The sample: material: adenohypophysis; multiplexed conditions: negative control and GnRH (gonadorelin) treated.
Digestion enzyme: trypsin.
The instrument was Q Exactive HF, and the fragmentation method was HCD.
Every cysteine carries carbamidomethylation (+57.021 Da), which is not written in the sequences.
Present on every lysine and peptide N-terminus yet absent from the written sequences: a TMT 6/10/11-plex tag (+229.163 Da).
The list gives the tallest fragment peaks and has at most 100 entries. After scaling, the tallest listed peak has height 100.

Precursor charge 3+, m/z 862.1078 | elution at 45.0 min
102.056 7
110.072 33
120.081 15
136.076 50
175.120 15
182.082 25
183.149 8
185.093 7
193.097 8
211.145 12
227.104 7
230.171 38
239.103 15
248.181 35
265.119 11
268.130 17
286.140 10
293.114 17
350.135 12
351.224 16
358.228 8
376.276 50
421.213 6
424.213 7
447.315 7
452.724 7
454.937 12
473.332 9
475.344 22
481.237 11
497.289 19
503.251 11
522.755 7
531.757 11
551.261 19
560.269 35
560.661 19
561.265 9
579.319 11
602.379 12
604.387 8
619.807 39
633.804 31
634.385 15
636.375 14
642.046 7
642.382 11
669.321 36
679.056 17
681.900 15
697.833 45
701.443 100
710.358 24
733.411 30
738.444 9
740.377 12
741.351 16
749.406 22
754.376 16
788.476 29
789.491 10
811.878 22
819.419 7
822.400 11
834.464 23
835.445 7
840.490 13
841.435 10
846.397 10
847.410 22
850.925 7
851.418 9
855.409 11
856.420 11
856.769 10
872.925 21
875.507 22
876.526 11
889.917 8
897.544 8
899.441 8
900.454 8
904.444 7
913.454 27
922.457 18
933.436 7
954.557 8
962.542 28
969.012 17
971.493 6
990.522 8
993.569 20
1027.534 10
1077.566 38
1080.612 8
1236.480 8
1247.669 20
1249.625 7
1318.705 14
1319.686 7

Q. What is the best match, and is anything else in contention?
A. FAMMHGGTGFAGIDSSSPEVK
Est. probability: 0.99

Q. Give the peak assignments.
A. [(376.276, "y1"), (475.344, "y2"), (604.387, "y3"), (701.443, "y4"), (351.224, "y4(2+)"), (788.476, "y5"), (875.507, "y6"), (962.542, "y7"), (1077.566, "y8"), (1247.669, "y10"), (1318.705, "y11"), (579.319, "b3"), (710.358, "b4"), (847.410, "b5"), (424.213, "b5(2+)"), (904.444, "b6"), (452.724, "b6(2+)"), (481.237, "b7(2+)"), (531.757, "b8(2+)"), (560.269, "b9(2+)"), (633.804, "b10(2+)"), (669.321, "b11(2+)"), (697.833, "b12(2+)"), (754.376, "b13(2+)"), (811.878, "b14(2+)"), (855.409, "b15(2+)"), (522.755, "b8-18(2+)"), (551.261, "b9-18(2+)"), (846.397, "b15-18(2+)"), (889.917, "b16-18(2+)"), (933.436, "b17-18(2+)"), (819.419, "a5"), (856.420, "parent-17(3+)"), (185.093, "internal SP"), (227.104, "internal PE"), (286.140, "internal GID"), (102.056, "immonium E"), (110.072, "immonium H"), (120.081, "immonium F"), (230.171, "tag ion")]

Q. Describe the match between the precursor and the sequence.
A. Computed m/z 862.1029, giving +5.7 ppm error.

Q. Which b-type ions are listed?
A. b3, b4, b5, b6, b7, b8, b9, b10, b11, b12, b13, b14 and b15.

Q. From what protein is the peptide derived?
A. Poly(rC) binding protein 1 (Pcbp1, A0A8I6AH91), residues 248 to 268.